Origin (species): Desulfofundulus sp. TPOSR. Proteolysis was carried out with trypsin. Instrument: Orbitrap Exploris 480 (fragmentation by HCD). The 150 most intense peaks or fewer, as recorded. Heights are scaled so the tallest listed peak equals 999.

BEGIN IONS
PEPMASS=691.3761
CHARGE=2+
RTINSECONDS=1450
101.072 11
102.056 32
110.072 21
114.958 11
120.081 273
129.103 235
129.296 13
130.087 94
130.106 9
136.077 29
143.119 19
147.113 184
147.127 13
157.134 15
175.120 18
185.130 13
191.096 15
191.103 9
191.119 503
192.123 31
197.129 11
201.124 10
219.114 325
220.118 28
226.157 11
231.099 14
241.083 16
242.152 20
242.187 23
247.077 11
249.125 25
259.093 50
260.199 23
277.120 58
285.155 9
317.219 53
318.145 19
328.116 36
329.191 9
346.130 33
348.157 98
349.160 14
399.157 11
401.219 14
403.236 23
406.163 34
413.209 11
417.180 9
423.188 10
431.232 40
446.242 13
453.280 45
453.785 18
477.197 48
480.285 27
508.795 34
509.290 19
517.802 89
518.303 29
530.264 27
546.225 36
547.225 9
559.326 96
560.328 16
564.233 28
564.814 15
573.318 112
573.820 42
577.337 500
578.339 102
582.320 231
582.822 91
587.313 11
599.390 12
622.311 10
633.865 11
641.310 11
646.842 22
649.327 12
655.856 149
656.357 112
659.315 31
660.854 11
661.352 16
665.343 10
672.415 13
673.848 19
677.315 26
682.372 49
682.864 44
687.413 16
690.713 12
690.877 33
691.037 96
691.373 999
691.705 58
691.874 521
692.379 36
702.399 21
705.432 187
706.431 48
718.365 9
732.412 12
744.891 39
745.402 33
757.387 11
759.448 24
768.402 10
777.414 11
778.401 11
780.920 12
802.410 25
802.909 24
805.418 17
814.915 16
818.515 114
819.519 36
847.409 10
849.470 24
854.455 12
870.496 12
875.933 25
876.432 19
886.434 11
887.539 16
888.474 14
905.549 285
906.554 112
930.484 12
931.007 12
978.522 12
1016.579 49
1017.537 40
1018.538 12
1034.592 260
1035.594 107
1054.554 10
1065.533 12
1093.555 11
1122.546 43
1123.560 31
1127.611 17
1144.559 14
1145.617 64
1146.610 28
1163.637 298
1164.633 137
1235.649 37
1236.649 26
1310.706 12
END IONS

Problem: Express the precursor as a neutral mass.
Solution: 1380.738 Da, which is the difference m/z − 1.00728 multiplied by 2.

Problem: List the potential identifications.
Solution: AFEESLKPYGIK
Confidence in the match: very strong

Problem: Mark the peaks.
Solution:
102.056: Imm-E
120.081: Imm-F
129.103: y1-H2O
130.087: y1-NH3
130.106: y1-H2O M+1
136.077: Imm-Y
147.113: y1
191.119: a2
192.123: a2 M+1
201.124: SL internal
219.114: b2
220.118: b2 M+1
226.157: KP internal
231.099: EE-CO internal
241.083: EE-H2O internal
242.187: y2-H2O
249.125: FE-CO internal
259.093: EE internal
260.199: y2
277.120: FE internal
317.219: y3
318.145: PYG internal
348.157: b3
349.160: b3 M+1
406.163: FEE internal
431.232: PYGI internal
446.242: KPYG internal
453.280: y8^2
453.785: y8^2 M+1
477.197: b4
480.285: y4
508.795: y9-H2O^2
509.290: y9-NH3^2
517.802: y9^2
518.303: y9^2 M+1
546.225: b5-H2O
547.225: b5-H2O M+1
564.233: b5
573.318: y10-H2O^2
573.820: y10-H2O^2 M+1
577.337: y5
578.339: y5 M+1
582.320: y10^2
582.822: y10^2 M+1
646.842: y11-H2O^2
649.327: a6
655.856: y11^2
656.357: y11^2 M+1
659.315: b6-H2O
677.315: b6
682.372: precursor-H2O^2
682.864: precursor-NH3^2
691.373: precursor^2
691.874: precursor^2 M+1
692.379: precursor^2 M+2
705.432: y6
706.431: y6 M+1
777.414: a7
805.418: b7
818.515: y7
819.519: y7 M+1
887.539: y8-H2O
905.549: y8
906.554: y8 M+1
1016.579: y9-H2O
1034.592: y9
1035.594: y9 M+1
1065.533: b9
1122.546: b10
1123.560: b10 M+1
1145.617: y10-H2O
1163.637: y10
1164.633: y10 M+1
1235.649: b11
1236.649: b11 M+1
1310.706: y11

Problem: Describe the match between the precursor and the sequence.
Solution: The calculated m/z equals 691.3717; accordingly, the error equals +6.3 ppm.

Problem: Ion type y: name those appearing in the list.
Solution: y1, y2, y3, y4, y5, y6, y7, y8, y9, y10 and y11.